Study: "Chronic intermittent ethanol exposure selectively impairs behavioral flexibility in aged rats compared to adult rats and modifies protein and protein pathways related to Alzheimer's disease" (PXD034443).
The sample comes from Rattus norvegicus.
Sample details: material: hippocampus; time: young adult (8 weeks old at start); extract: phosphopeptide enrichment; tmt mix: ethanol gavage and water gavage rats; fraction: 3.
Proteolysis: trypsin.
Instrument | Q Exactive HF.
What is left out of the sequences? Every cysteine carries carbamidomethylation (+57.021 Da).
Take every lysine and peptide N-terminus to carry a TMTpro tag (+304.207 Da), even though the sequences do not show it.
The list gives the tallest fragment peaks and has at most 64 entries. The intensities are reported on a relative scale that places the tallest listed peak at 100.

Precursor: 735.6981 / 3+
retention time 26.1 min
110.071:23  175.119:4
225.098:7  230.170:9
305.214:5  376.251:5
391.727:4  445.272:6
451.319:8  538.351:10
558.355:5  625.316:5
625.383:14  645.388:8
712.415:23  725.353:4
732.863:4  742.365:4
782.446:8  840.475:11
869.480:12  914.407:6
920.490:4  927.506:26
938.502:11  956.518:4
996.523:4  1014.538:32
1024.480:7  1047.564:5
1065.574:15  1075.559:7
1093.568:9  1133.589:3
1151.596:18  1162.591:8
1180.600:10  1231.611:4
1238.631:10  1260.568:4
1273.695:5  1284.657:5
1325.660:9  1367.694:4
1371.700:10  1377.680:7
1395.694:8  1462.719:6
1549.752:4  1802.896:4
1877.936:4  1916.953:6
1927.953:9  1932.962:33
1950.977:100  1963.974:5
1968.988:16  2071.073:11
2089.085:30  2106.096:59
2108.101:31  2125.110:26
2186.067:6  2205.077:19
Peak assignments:
- 110.071: immonium H
- 305.214: cleaved tag
- 376.251: b1
- 391.727: b5-H3PO4++
- 445.272: b2-H3PO4
- 451.319: y1
- 538.351: y2
- 558.355: b3-H3PO4
- 625.383: y3
- 645.388: b4-H3PO4
- 712.415: y4
- 725.353: b4-H2O
- 782.446: b5-H3PO4
- 840.475: y5
- 869.480: b6-H3PO4
- 927.506: y6
- 956.518: b7-H3PO4
- 996.523: y7-H2O
- 1014.538: y7
- 1093.568: b8-H3PO4
- 1133.589: y8-H2O
- 1151.596: y8
- 1180.600: b9-H3PO4
- 1238.631: y9
- 1260.568: b9-H2O
- 1325.660: y10
- 1395.694: b11-H3PO4
- 1462.719: y11
- 1549.752: y12
- 2205.077: parent
Candidate: AS[Phospho]LSHSSHSSQSSSK
Probability correct: 0.98
PTMs: phosphorylation on S2
Elemental formula: C75[13C]14H148N23[15N]4O35P
Calculated mass: 2204.0720 Da
Error: +0.2 ppm
Share of listed intensity explained: 40%
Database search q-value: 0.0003
Measured neutral mass: 2204.072 Da